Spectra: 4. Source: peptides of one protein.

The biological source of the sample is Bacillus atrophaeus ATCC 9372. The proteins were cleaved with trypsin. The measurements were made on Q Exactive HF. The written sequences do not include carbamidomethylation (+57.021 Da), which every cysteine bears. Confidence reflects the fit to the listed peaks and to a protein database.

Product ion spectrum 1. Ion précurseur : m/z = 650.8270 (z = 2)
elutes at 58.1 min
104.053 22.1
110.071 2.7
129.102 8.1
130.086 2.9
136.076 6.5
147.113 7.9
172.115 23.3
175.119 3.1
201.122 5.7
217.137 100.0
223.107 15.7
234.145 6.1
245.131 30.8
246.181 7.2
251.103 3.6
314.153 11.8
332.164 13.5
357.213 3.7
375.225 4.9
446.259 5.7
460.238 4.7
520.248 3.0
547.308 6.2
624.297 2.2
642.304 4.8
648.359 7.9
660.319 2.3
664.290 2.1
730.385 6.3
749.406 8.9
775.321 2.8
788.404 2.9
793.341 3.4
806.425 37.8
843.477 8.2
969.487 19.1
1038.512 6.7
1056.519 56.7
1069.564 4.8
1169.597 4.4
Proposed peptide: MLSYGTTTAEVK
Certainty: 99%
Close rivals: none in contention
Interpreted peaks:
104.053 22.1 immonium M
110.071 2.7 ?
129.102 8.1 y1-H2O
130.086 2.9 y1-NH3
136.076 6.5 immonium Y
147.113 7.9 y1
172.115 23.3 ?
175.119 3.1 ?
201.122 5.7 LS internal
217.137 100.0 a2
223.107 15.7 SY-CO internal
234.145 6.1 ?
245.131 30.8 b2
246.181 7.2 y2
251.103 3.6 SY internal
314.153 11.8 b3-H2O
332.164 13.5 b3
357.213 3.7 y3-H2O
375.225 4.9 y3
446.259 5.7 y4
460.238 4.7 ?
520.248 3.0 y10-NH3^2
547.308 6.2 y5
624.297 2.2 ?
642.304 4.8 ?
648.359 7.9 y6
660.319 2.3 ?
664.290 2.1 ?
730.385 6.3 ?
749.406 8.9 y7
775.321 2.8 ?
788.404 2.9 ?
793.341 3.4 ?
806.425 37.8 y8
843.477 8.2 ?
969.487 19.1 y9
1038.512 6.7 y10-H2O
1056.519 56.7 y10
1069.564 4.8 ?
1169.597 4.4 y11

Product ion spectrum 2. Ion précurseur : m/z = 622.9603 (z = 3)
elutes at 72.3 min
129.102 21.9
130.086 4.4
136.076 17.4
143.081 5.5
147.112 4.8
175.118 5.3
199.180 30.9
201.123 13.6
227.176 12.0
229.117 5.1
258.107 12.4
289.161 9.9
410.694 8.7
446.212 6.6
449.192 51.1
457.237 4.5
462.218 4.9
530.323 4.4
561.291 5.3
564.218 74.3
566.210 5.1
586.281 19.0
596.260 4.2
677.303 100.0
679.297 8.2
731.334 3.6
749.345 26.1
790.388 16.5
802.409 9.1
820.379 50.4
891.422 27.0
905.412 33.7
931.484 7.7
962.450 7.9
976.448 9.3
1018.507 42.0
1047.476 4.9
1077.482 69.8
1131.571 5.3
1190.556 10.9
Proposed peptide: KGAEAEYAAADIIDCGGR
Certainty: 99%
Close rivals: none in contention
Interpreted peaks:
129.102 21.9 ?
130.086 4.4 ?
136.076 17.4 immonium Y
143.081 5.5 AA internal
147.112 4.8 ?
175.118 5.3 y1
199.180 30.9 II-CO internal
201.123 13.6 DI-CO internal
227.176 12.0 II internal
229.117 5.1 DI internal
258.107 12.4 GAE internal
289.161 9.9 y3
410.694 8.7 b8^2
446.212 6.6 b9^2
449.192 51.1 y4
457.237 4.5 b5
462.218 4.9 ?
530.323 4.4 ?
561.291 5.3 ?
564.218 74.3 y5
566.210 5.1 ?
586.281 19.0 b6
596.260 4.2 ?
677.303 100.0 y6
679.297 8.2 ?
731.334 3.6 b7-H2O
749.345 26.1 b7
790.388 16.5 y7
802.409 9.1 ?
820.379 50.4 b8
891.422 27.0 b9
905.412 33.7 y8
931.484 7.7 ?
962.450 7.9 b10
976.448 9.3 y9
1018.507 42.0 ?
1047.476 4.9 y10
1077.482 69.8 b11
1131.571 5.3 ?
1190.556 10.9 b12

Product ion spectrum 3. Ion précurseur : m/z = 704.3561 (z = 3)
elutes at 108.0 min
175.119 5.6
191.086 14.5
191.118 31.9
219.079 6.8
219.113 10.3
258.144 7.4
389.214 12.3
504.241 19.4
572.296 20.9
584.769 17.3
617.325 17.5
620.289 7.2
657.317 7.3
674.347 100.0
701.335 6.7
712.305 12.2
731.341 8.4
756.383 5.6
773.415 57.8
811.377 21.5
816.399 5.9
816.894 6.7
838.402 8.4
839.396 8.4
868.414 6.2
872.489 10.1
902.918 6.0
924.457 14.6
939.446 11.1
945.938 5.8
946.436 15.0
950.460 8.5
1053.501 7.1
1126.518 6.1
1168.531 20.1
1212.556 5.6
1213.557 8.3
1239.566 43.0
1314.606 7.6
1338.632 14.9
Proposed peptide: SMQDLHVIEDAVVGIDNQK
Certainty: 99%
Close rivals: none in contention
Interpreted peaks:
175.119 5.6 ?
191.086 14.5 a2
191.118 31.9 ?
219.079 6.8 b2
219.113 10.3 ?
258.144 7.4 y2-NH3
389.214 12.3 y3
504.241 19.4 y4
572.296 20.9 ?
584.769 17.3 b10^2
617.325 17.5 y5
620.289 7.2 b11^2
657.317 7.3 y6-NH3
674.347 100.0 y6
701.335 6.7 ?
712.305 12.2 b6
731.341 8.4 ?
756.383 5.6 y7-NH3
773.415 57.8 y7
811.377 21.5 b7
816.399 5.9 ?
816.894 6.7 ?
838.402 8.4 ?
839.396 8.4 ?
868.414 6.2 ?
872.489 10.1 y8
902.918 6.0 ?
924.457 14.6 b8
939.446 11.1 ?
945.938 5.8 ?
946.436 15.0 ?
950.460 8.5 ?
1053.501 7.1 b9
1126.518 6.1 ?
1168.531 20.1 b10
1212.556 5.6 ?
1213.557 8.3 ?
1239.566 43.0 b11
1314.606 7.6 ?
1338.632 14.9 b12
Probable co-eluting peptide: AFSGDGLFTSWTHEPNWR, 3+, precursor 703.33. Ions: 175.119 [y1], 219.113 [b2], 572.296 [y4], 701.335 [y5], 939.446 [y7], 1212.556 [y9]

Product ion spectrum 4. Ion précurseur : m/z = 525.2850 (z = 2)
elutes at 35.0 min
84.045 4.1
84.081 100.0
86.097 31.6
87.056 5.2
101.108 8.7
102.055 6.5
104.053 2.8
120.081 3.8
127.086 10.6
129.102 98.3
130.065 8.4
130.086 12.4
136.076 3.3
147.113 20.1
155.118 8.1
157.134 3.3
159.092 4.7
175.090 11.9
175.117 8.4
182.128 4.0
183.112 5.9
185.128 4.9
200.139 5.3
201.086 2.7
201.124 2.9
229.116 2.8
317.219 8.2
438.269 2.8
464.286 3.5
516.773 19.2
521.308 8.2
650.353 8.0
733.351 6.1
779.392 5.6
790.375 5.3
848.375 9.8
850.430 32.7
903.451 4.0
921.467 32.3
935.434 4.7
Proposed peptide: KAAEEGFGLK
Certainty: 99%
Close rivals: none in contention
Interpreted peaks:
84.045 4.1 immonium E-H2O
84.081 100.0 immonium K-NH3
86.097 31.6 immonium L/I
87.056 5.2 ?
101.108 8.7 a1
102.055 6.5 immonium E
104.053 2.8 ?
120.081 3.8 immonium F
127.086 10.6 ?
129.102 98.3 y1-H2O
130.065 8.4 ?
130.086 12.4 y1-NH3
136.076 3.3 ?
147.113 20.1 y1
155.118 8.1 ?
157.134 3.3 ?
159.092 4.7 ?
175.090 11.9 ?
175.117 8.4 ?
182.128 4.0 b2-H2O
183.112 5.9 b2-NH3
185.128 4.9 ?
200.139 5.3 b2
201.086 2.7 AE internal
201.124 2.9 ?
229.116 2.8 ?
317.219 8.2 y3
438.269 2.8 ?
464.286 3.5 y4
516.773 19.2 p-NH3^2
521.308 8.2 y5
650.353 8.0 y6
733.351 6.1 b7
779.392 5.6 y7
790.375 5.3 b8
848.375 9.8 ?
850.430 32.7 y8
903.451 4.0 b9
921.467 32.3 y9
935.434 4.7 ?

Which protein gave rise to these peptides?
Imidazolonepropionase (hutI, A0ABN3ZFY3).

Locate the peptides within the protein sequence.
SMQDLHVIEDAVVGIDNQK (28-46), KGAEAEYAAADIIDCGGR (53-70), MLSYGTTTAEVK (138-149), KAAEEGFGLK (238-247).

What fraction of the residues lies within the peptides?
Sequence coverage: 59/421 residues, 14%.